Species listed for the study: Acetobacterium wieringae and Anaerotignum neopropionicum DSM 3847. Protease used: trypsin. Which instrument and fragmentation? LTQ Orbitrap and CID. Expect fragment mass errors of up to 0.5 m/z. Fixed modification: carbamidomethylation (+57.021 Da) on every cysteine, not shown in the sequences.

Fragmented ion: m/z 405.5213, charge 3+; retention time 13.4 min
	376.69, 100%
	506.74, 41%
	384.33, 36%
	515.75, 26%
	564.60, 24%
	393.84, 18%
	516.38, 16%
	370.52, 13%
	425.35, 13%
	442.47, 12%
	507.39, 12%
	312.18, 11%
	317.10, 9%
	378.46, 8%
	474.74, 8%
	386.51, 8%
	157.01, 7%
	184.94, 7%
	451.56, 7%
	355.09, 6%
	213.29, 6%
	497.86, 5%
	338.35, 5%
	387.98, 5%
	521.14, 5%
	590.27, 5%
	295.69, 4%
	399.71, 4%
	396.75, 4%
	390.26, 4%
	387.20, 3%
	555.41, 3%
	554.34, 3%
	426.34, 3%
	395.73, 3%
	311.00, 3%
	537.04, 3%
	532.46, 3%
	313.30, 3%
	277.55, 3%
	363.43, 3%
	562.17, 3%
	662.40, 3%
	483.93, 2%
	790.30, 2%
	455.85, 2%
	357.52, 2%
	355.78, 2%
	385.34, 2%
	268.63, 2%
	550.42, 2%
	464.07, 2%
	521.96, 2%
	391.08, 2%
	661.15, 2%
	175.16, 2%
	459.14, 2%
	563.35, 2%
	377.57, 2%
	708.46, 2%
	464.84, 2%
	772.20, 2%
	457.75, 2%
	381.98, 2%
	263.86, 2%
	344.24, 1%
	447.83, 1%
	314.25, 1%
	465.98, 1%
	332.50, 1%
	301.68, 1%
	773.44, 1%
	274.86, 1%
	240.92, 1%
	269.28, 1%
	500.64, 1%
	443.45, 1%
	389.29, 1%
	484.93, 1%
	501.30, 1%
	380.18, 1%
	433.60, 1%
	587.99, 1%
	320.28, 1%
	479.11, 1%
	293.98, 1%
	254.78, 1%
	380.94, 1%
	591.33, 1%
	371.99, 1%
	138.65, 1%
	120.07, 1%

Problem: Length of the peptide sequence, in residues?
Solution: 10 amino acid residues.

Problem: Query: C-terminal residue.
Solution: Arginine (R).

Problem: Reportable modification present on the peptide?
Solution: Yes, the peptide carries oxidation on M5.

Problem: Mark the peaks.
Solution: 312.18: y2; 425.35: y3; 554.34: y4; 515.75: y8++; 564.60: y9++; 376.69: y9+++; 590.27: b5; 661.15: b6; 790.30: b7; 442.47: y7-H2O++; 506.74: y8-H2O++; 426.34: y3 M+1; 591.33: b5 M+1

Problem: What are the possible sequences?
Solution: SPEEM[+15.9949]AELHR
Reliability: 99%